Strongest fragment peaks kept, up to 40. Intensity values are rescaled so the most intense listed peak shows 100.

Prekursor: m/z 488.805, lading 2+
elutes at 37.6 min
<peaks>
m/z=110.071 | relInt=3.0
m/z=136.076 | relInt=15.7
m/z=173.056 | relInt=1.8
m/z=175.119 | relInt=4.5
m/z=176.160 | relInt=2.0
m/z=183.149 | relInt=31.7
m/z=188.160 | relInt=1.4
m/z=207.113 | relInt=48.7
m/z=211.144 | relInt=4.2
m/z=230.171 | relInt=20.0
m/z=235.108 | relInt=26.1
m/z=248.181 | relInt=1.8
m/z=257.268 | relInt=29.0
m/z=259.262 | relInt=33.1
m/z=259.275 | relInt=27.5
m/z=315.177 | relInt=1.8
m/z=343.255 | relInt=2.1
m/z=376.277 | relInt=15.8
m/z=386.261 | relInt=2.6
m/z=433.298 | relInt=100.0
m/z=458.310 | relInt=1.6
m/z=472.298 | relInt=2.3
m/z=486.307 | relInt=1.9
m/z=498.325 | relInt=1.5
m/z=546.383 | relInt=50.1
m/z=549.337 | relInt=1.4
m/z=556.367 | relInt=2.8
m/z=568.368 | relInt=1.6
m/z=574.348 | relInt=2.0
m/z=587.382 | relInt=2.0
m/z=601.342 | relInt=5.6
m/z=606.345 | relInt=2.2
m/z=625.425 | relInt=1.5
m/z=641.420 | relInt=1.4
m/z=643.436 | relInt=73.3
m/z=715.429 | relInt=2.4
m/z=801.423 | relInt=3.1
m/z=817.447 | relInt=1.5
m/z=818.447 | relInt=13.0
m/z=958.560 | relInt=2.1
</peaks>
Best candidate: AYVPIGK[TMT6plex] (near certain)
Mods: a TMT 6/10/11-plex tag on K7 | Chemical formula: C44[13C]4H78N9[15N]O11 | Cleavages seen: 5 of 6 | Observed mass: 975.595 Da | Residues whose order the peaks leave open: A1-Y2
Explained peaks: {"y(1)": 376.28, "y(2)": 433.30, "y(3)": 546.38, "y(4)": 643.44, "b(2)": 235.11, "b(6)": 601.34, "y(4)-H2O": 625.43, "a(2)": 207.11, "internal-PI-CO": 183.15, "internal-PI": 211.14, "imm. Y": 136.08, "cleaved tag": 230.17}

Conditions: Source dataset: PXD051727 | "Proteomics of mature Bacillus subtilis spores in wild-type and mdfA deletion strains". The sample originates from Bacillus subtilis PY79. The sample: strain: PY79; material: mature spores; extract: high pH reversed-phase peptide fraction; fraction: 3. The protease used was trypsin. MS used: Orbitrap Fusion.